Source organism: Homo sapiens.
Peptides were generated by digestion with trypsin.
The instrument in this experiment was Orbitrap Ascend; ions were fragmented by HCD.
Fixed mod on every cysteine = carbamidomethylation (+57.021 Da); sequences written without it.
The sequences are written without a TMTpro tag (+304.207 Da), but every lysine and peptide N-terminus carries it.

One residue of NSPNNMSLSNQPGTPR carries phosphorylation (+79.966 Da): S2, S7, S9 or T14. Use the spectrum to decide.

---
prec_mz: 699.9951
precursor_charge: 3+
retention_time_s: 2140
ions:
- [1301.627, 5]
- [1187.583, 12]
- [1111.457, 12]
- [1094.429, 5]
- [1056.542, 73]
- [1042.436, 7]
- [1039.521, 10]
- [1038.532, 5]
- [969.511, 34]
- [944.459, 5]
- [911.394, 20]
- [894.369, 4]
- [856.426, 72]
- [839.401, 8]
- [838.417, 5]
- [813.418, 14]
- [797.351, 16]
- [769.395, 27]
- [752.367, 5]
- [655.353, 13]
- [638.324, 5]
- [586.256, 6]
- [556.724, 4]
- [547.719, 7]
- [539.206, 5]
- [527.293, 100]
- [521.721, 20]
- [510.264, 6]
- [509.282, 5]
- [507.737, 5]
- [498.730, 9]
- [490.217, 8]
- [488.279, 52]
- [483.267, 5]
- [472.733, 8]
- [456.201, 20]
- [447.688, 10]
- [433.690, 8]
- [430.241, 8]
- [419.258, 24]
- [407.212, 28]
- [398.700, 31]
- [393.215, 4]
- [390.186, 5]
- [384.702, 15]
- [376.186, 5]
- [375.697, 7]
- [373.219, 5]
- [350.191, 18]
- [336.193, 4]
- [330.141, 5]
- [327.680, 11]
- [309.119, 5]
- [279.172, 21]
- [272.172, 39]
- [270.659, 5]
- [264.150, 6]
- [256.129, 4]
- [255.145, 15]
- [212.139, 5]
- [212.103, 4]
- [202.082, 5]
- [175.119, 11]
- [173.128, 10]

The peptide is NS(ph)PNNMSLSNQPGTPR, with the modification on S2. Take b4 at 797.351, b5 at 911.394 and y10 at 1056.542: this evidence fits S2 and not S7. S2 accounts for y8 at 856.426, y9 at 969.511 and y10 at 1056.542, which S9 cannot do. Modification at S2 explains y5 at 527.293, y8 at 856.426 and y10 at 1056.542; modification at T14 does not.

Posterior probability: 99%
Fragment annotation:
527.293,y5
1056.542,y10
856.426,y8
488.279,b2-H3PO4
272.172,y2
969.511,y9
769.395,y7
419.258,b1
911.394,b5
797.351,b4
255.145,y2-NH3
813.418,b5-H3PO4
655.353,y6
1187.583,y11
1111.457,b7-H2O
175.119,y1
1039.521,y10-NH3
430.241,y4
839.401,y8-NH3
1042.436,b6
510.264,y5-NH3
586.256,b2
264.150,y5 2+
202.082,internal SN
1038.532,y10-H2O
638.324,y6-NH3
944.459,b6-H3PO4
838.417,y8-H2O
509.282,y5-H2O
1301.627,y12
330.141,internal SNQ
752.367,y7-NH3
373.219,y3
894.369,b5-NH3
212.103,internal PN
256.129,internal PGT